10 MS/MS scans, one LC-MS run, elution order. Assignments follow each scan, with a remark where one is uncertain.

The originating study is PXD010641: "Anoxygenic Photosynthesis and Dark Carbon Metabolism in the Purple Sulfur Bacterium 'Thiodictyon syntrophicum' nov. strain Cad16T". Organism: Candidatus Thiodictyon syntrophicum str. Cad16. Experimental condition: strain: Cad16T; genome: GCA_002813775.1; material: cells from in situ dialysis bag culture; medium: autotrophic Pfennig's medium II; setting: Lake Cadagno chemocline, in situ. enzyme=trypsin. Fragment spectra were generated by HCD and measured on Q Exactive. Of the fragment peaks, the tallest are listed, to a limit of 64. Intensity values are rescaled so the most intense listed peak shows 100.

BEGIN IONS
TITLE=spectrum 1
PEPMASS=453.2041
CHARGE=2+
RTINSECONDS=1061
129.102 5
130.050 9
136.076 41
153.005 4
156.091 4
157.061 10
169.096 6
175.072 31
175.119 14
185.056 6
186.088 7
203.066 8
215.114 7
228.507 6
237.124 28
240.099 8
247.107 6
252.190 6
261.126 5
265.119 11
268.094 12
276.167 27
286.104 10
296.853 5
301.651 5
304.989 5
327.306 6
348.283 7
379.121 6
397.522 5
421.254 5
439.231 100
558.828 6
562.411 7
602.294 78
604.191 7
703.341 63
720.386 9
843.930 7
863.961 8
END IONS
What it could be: not identified

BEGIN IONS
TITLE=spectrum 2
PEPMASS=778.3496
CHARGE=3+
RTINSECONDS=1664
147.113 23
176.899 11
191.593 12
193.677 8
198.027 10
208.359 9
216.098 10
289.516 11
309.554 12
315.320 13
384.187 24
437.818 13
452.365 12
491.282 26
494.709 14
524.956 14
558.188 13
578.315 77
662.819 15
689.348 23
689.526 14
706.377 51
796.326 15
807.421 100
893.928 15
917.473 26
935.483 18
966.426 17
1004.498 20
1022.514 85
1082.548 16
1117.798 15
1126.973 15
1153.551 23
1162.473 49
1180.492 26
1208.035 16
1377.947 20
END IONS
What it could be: no reliable match

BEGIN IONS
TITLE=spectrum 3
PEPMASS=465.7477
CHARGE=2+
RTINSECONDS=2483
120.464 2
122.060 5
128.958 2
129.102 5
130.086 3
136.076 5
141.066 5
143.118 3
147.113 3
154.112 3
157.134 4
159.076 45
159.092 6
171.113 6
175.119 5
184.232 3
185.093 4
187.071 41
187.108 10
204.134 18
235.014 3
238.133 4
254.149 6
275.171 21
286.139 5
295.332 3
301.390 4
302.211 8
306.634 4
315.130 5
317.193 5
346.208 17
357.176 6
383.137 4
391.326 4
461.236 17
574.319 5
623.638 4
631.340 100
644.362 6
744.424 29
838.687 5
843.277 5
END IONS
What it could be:
1. DALGLDAAGK [90%]
Peak annotations:
631.340: y7
159.076: a2
187.071: b2
744.424: y8
275.171: y3
204.134: y2
346.208: y4
461.236: y5
187.108: y2-NH3
171.113: int. LG
357.176: b4
286.139: int. GLD
574.319: y6
315.130: int. DAAG
129.102: y1-H2O
147.113: y1
143.118: int. LG-CO
130.086: y1-NH3

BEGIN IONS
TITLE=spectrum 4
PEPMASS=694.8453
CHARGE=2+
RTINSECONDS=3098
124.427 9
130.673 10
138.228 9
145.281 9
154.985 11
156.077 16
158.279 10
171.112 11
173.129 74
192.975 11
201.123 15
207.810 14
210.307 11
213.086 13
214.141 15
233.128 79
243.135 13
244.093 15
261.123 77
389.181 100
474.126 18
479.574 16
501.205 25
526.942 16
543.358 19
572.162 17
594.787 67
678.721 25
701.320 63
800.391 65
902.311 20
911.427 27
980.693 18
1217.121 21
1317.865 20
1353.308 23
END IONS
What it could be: not identified

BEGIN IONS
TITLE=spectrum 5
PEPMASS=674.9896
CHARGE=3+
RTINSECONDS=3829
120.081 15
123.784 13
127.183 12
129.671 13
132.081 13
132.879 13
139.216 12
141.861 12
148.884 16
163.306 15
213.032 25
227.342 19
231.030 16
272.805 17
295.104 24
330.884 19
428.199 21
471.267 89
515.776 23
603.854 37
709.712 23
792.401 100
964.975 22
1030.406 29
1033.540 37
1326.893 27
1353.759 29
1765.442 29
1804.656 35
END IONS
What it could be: not identified

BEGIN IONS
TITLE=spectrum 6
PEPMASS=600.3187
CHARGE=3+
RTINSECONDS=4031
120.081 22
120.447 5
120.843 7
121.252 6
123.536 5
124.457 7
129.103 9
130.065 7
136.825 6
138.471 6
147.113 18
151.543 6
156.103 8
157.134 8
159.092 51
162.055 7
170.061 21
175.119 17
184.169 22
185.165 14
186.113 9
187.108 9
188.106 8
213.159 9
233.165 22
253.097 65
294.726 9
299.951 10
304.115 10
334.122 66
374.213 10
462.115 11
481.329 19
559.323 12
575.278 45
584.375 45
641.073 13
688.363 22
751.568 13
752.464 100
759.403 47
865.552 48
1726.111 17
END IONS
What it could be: unknown

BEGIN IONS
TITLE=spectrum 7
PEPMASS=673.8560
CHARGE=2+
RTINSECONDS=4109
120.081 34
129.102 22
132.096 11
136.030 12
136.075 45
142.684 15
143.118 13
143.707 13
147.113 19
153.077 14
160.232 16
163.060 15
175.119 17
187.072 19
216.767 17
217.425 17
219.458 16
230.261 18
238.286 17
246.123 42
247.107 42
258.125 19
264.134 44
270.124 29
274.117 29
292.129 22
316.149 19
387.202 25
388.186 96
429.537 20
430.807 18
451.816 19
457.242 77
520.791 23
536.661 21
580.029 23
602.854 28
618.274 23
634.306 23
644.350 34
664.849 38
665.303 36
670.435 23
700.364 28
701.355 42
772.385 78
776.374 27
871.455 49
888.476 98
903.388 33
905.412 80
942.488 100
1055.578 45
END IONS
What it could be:
1. QYLAVSEVFYK [95%]
Peak annotations:
942.488: y8
388.186: b3-NH3
772.385: y6
457.242: y3
871.455: y7
1055.578: y9
136.075: imm Y
264.134: a2
664.849: prec-H2O^2
120.081: imm F
274.117: b2-H2O
387.202: b3-H2O
292.129: b2
129.102: y1-H2O
147.113: y1
316.149: int. VSE

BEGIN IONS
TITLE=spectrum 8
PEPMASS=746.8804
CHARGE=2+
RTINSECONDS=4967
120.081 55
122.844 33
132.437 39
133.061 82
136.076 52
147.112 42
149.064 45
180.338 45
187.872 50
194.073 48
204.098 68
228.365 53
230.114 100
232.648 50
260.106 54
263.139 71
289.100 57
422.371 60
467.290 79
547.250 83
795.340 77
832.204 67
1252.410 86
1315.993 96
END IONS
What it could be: unidentified

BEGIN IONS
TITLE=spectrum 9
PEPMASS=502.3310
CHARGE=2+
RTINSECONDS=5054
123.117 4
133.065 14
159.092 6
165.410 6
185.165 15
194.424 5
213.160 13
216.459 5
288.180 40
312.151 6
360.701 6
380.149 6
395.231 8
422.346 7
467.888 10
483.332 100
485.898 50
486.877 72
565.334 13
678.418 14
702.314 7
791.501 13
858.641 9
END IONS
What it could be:
1. VLILGLTFK [90%]
Peak annotations:
185.165: a2
678.418: y6
791.501: y7
565.334: y5
213.160: b2
395.231: y3

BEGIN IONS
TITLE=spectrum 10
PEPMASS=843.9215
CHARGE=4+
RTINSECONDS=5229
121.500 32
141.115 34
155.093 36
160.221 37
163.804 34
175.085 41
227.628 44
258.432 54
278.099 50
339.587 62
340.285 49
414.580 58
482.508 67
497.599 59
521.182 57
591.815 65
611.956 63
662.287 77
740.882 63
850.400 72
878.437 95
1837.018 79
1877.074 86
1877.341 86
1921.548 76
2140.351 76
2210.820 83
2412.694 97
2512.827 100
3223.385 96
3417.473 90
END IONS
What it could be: unknown